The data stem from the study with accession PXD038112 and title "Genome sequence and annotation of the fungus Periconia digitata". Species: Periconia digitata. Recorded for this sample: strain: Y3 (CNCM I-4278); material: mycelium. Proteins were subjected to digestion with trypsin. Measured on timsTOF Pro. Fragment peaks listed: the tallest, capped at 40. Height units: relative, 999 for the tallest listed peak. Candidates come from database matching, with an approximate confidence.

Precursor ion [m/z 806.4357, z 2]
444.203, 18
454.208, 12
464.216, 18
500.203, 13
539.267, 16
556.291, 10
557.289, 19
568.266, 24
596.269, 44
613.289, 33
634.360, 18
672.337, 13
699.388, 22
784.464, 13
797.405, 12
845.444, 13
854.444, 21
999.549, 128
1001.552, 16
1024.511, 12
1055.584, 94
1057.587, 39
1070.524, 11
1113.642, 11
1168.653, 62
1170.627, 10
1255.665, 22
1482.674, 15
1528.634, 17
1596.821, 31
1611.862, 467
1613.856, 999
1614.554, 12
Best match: unknown